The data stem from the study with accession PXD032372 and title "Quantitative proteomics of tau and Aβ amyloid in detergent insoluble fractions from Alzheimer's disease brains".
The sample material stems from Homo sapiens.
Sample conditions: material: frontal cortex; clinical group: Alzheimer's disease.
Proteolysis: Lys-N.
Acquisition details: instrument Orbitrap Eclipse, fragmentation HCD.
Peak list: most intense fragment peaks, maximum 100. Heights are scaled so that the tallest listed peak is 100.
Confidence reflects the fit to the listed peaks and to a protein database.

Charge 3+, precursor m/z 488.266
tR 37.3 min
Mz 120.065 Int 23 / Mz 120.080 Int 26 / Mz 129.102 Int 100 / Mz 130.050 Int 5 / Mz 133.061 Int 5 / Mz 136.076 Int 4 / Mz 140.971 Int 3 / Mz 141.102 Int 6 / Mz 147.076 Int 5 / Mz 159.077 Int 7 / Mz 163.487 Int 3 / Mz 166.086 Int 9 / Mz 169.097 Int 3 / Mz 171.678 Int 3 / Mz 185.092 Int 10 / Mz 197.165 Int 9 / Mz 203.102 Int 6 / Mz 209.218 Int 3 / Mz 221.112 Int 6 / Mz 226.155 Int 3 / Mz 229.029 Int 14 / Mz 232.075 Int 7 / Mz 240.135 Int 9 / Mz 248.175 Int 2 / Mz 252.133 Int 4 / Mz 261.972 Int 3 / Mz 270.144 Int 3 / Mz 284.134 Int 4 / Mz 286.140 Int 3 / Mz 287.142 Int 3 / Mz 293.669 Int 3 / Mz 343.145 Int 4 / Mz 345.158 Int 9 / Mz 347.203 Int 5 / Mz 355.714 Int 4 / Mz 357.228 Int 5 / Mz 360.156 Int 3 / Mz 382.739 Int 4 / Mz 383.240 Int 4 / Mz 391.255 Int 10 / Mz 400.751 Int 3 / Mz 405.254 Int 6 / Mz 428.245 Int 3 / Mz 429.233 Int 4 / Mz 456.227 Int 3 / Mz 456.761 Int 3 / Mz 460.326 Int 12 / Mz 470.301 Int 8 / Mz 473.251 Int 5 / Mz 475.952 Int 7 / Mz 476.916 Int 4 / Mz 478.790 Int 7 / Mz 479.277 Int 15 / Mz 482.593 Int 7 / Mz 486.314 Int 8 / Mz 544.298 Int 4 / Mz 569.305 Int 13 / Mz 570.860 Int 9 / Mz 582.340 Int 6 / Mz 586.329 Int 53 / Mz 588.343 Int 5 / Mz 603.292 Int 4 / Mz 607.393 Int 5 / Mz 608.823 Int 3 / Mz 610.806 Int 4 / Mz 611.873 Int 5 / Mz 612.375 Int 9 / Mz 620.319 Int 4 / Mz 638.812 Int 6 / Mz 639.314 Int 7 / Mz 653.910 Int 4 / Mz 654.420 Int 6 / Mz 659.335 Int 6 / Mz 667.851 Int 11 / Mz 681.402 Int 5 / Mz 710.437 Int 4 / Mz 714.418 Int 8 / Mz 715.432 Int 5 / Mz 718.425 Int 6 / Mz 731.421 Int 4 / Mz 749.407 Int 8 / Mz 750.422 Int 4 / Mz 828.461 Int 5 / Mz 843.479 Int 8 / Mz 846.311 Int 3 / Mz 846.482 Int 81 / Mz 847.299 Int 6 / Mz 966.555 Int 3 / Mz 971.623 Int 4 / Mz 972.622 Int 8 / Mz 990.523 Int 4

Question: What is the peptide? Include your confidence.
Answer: KC(+57.02)ALFEKPRLSN
Conf.: 0.99
Other candidates: nothing close

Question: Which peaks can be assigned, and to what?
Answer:
586.329: y5
120.080: Imm-F
569.305: y5-17
667.851: y11^2
345.158: C(+57.02)AL internal
714.418: y6
843.479: y7
482.593: p-17^3
659.335: y11-17^2
133.061: y1
473.251: b4
603.292: b5-17
620.319: b5
990.523: y8
343.145: b3-17
293.669: y5^2
456.227: b4-17

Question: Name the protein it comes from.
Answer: Unconventional myosin-Va (MYO5A, Q9Y4I1), residues 534 to 545.